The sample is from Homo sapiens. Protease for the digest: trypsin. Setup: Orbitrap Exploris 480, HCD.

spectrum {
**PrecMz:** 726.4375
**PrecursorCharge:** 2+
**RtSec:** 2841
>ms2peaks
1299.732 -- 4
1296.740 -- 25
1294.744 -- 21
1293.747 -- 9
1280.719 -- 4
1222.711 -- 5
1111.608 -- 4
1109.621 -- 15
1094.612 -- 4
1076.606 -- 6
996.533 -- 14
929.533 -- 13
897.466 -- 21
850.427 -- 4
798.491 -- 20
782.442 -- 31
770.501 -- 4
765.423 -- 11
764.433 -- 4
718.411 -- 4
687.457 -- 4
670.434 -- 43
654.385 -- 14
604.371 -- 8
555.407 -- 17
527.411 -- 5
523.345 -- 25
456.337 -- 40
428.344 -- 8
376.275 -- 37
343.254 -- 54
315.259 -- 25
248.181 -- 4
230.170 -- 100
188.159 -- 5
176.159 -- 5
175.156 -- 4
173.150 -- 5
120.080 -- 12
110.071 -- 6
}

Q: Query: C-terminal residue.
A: Lysine, symbol K.

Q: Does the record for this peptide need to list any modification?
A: Yes. Present: a TMT 6/10/11-plex tag on the N-terminus and a TMT 6/10/11-plex tag on K8.

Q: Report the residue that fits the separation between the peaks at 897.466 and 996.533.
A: Here the gap is 99.067, a match for valine (V) with its residue mass of 99.068.

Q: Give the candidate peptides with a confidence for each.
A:
1. [+229.1629]-LLVDQMFK[+229.1629] | very high, 99%

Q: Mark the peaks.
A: 376.28: y1; 523.35: y2; 654.39: y3; 782.44: y4; 897.47: y5; 996.53: y6; 1109.62: y7; 343.25: b1; 456.34: b2; 555.41: b3; 670.43: b4; 798.49: b5; 929.53: b6; 1076.61: b7; 764.43: y4-18; 765.42: y4-17; 315.26: a1; 428.34: a2; 527.41: a3; 770.50: a5; 120.08: imm F; 230.17: cleaved tag

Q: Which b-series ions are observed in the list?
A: b1, b2, b3, b4, b5, b6 and b7.

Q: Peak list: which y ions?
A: y1, y2, y3, y4, y5, y6 and y7.